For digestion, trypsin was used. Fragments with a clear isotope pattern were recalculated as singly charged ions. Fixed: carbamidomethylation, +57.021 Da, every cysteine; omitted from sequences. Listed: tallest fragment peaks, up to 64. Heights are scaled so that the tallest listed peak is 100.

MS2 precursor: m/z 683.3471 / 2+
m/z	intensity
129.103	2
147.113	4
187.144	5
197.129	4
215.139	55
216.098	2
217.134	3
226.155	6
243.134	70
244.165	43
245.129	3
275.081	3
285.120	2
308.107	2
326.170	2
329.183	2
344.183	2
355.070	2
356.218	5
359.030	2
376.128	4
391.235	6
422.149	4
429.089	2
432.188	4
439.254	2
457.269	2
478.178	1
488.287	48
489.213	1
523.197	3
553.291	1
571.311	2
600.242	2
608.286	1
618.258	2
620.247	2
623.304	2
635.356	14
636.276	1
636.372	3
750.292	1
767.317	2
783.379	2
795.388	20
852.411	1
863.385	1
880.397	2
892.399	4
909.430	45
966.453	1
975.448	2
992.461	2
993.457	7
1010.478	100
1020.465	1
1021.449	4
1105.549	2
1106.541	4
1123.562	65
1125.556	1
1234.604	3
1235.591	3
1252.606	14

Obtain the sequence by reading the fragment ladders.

The precursor ion at m/z 683.3471 carries charge 2+, so its neutral mass is 1364.680 Da.

y ladder (C-terminus first), start = water + proton (19.018):
y1 147.113: +128.095 = K
y2 244.165: +97.052 = P
y3 391.235: +147.070 = F
y4 488.287: +97.052 = P
y5 635.356: +147.069 = F
y6 795.388: +160.032 = C(+57.02)
y7 909.430: +114.042 = N
y8 1010.478: +101.048 = T
y9 1123.562: +113.084 = L/I
y10 1252.606: +129.044 = E
Subtracting the last y ion from MH+: 113.08 = L/I

b series, N-terminal residue first, counted from a proton (1.007):
b2 243.134: +242.127 = a gap (could be E + L/I, or K + N, in either order)
b3 356.218: +113.084 = L/I
b4 457.269: +101.051 = T
b5 571.311: +114.042 = N

The peptide matched here is LEITNCFPFPK; its mass is calculated as 1364.680 Da. Caveat: nothing in these steps tells L from I.

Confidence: near certain, 99%
Assigned peaks:
mz,ion
129.103,y1-H2O+
147.113,y1+
215.139,a2+
216.098,int(TN)
217.134,int(FP-CO)
226.155,y2-H2O+
243.134,b2+
244.165,y2+
245.129,int(FP)
275.081,int(NC)
308.107,int(CF)
326.170,int(EIT-H2O)
329.183,int(ITN)
344.183,int(EIT)
356.218,b3+
376.128,int(TNC)
391.235,y3+
422.149,int(NCF)
439.254,b4-H2O+
457.269,b4+
488.287,y4+
489.213,int(ITNC)
523.197,int(TNCF)
571.311,b5+
635.356,y5+
795.388,y6+
892.399,y7-NH3+
909.430,y7+
992.461,y8-H2O+
993.457,y8-NH3+
1010.478,y8+
1105.549,y9-H2O+
1106.541,y9-NH3+
1123.562,y9+
1234.604,y10-H2O+
1252.606,y10+